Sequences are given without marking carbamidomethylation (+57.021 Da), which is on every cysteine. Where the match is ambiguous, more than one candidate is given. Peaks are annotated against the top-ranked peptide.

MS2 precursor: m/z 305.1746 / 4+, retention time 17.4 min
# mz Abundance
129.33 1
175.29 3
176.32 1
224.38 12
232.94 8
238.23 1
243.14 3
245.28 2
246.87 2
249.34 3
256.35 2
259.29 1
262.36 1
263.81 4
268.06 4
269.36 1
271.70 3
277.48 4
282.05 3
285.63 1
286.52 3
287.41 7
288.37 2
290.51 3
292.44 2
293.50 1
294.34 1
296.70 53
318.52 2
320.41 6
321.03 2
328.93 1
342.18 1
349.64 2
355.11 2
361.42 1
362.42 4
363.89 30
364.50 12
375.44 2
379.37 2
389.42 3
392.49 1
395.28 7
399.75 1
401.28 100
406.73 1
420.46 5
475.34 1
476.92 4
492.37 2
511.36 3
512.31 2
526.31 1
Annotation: y5^2+ (263.81), y6^2+ (320.41), y7^2+ (363.89), y8^2+ (420.46), y9^2+ (476.92)
Candidates, best first:
  QHLLSIHGNAK: 95%
Modified residues: none; Chemical formula: C53H88N18O15; Calculated monoisotopic mass: 1216.6677 Da; Precursor mass error: +1.3 ppm; Bonds covered: 5 of 10; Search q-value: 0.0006; Protein: Calcium uniporter protein (CGI_10005386, K1QGP7); Position in protein: 276-286; Taxon: Magallana gigas; Neutral mass: 1216.669 Da

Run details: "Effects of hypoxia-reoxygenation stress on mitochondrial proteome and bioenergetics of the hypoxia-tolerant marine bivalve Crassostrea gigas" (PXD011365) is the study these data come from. Species of origin: Magallana gigas. Sample conditions: material: gill mitochondria; extract: phosphoprotein-enriched mitochondrial proteins. Protein digestion was performed with trypsin. Fragmentation technique: CID. Fragment masses are of low resolution, good to about 0.5 m/z.